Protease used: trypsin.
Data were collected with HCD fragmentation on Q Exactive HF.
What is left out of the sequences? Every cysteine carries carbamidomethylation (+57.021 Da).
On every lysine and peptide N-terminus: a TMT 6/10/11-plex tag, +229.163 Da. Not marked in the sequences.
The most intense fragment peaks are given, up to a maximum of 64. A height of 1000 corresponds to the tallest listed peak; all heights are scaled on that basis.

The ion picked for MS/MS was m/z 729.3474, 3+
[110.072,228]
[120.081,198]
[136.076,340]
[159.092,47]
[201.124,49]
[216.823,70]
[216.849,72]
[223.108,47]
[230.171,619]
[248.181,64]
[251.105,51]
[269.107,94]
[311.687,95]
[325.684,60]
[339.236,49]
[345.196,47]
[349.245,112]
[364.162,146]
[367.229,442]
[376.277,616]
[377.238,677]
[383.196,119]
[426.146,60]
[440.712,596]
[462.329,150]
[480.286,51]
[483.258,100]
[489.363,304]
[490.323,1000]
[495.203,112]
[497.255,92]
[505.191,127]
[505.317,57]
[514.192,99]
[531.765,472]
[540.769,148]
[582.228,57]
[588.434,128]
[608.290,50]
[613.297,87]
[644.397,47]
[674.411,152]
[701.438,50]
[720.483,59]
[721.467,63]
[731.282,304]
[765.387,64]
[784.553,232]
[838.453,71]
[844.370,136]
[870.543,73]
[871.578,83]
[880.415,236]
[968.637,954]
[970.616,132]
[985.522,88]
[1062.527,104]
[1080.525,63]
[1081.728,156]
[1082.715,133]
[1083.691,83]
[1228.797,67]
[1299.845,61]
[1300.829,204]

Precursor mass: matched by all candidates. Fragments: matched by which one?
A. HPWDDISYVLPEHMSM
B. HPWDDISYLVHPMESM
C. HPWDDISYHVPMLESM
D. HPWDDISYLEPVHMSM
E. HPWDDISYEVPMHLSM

Answer A: HPWDDISYVLPEHMSM. For the b and y ions, the match counts are 12 for A, 10 for B, 9 for C, 10 for D and 9 for E.

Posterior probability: 0.99
Annotation: 230.171 -> whole tag; 440.712 -> b_5^2+; 531.765 -> b_7-H2O^2+; 367.229 -> b_1; 136.076 -> Y immonium; 731.282 -> y_6; 880.415 -> b_5; 110.072 -> H immonium; 540.769 -> b_7^2+; 364.162 -> internal PEH; 844.370 -> y_7; 505.191 -> y_4; 383.196 -> b_4^2+; 495.203 -> internal PEHM; 1062.527 -> b_7-H2O; 514.192 -> internal PWDD; 497.255 -> b_6^2+; 613.297 -> b_8-H2O^2+; 765.387 -> b_4; 1080.525 -> b_7; 325.684 -> b_3^2+; 339.236 -> a_1; 159.092 -> W immonium
Likely also present: FLPSPVVIK/2 at m/z 729.48, with 376.277 -> y_1; 489.363 -> y_2; 490.323 -> b_2; 674.411 -> b_4; 784.553 -> y_5; 871.578 -> y_6; 968.637 -> y_7